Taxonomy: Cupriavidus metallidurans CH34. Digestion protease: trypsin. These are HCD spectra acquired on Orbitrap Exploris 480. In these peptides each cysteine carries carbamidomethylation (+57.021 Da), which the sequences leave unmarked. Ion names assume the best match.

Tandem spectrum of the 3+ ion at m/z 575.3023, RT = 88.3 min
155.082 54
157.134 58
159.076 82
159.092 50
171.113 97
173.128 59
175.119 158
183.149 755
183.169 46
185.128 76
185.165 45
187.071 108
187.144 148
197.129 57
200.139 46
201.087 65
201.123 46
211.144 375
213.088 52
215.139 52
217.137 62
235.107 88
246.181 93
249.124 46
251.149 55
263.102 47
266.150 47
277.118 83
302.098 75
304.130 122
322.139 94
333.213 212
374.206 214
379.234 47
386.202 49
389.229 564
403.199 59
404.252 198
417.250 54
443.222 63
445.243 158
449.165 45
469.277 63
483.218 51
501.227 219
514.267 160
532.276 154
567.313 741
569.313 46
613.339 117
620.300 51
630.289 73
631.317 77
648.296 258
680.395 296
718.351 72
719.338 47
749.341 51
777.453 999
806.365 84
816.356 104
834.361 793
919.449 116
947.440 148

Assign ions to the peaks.
777.453 -> y7+, 834.361 -> b8+, 183.149 -> internal IP-CO, 567.313 -> y5+, 389.229 -> y7++, 211.144 -> internal IP, 680.395 -> y6+, 648.296 -> b6+, 501.227 -> b5+, 374.206 -> internal PIY, 333.213 -> y3+, 404.252 -> y4+, 445.243 -> internal PIYA, 532.276 -> internal PIYAS, 947.440 -> b9+, 304.130 -> internal YAS-H2O, 919.449 -> a9+, 187.071 -> internal GE, 816.356 -> b8-H2O+, 171.113 -> internal GI, 322.139 -> internal YAS, 246.181 -> y2+, 235.107 -> internal YA, 806.365 -> a8+, 277.118 -> internal FE, 159.076 -> internal AS, 302.098 -> internal GED, 630.289 -> b6-H2O+, 483.218 -> b5-H2O+, 620.300 -> a6+, 386.202 -> b4+, 263.102 -> internal DF, 249.124 -> internal FE-CO, 200.139 -> b2+, 449.165 -> internal GEDF

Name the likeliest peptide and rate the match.
KAGEDFEGIPIYASVK, probability 99%

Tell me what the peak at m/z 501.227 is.
It is b5+ at m/z 501.227: the first 5 residues (KAGED), charge 1+.

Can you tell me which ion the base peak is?
The signal at m/z 777.453 is annotated y7+: the last 7 residues (PIYASVK), charge 1+.